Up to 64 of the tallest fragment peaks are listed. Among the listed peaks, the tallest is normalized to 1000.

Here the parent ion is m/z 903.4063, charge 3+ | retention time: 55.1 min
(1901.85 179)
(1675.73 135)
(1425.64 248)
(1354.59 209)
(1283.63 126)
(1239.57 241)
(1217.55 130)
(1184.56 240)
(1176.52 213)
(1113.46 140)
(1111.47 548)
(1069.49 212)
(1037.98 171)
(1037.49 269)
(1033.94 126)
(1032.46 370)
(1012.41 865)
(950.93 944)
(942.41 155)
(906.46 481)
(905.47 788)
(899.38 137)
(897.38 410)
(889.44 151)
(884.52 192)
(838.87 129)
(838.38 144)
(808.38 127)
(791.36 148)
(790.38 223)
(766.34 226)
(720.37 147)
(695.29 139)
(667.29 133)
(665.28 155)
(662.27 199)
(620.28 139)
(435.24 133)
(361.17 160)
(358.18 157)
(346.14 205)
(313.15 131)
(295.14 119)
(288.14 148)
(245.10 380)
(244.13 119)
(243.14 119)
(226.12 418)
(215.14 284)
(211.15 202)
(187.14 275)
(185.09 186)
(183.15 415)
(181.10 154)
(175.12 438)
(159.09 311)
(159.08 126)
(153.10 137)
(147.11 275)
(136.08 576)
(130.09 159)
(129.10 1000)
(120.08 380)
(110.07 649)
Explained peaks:
ion	m/z
Y immonium	136.08
W immonium	159.09
y1	175.12
a2	183.15
b2	211.15
int PQ	226.12
int DK	244.13
int PM[Oxidation]	245.10
int TW	288.14
int PQS-H2O	295.14
int PQS	313.15
int PM[Oxidation]T	346.14
b3	358.18
y10++	620.28
y5	665.28
int PM[Oxidation]TWY	695.29
y6	766.34
b13-H2O++	790.38
b6	808.38
y14++	838.38
y7	897.38
y16-NH3++	942.41
y16++	950.93
y8	1012.41
y17++	1032.46
y9	1111.47
y10	1239.57
y11	1354.59
y12	1425.64
y14	1675.73
First choice: LPM[Oxidation]TWYPQSYADKVDMTNMNMR, probability 99%
Mods: oxidation on M3; Elemental formula: C117H178N30O36S4; Calculated mass: 2707.1903 Da; Precursor mass error: +2.5 ppm; Backbone bonds with an ion: 14 of 21; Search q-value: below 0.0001

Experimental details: Digestion enzyme: trypsin. Fragmentation: HCD.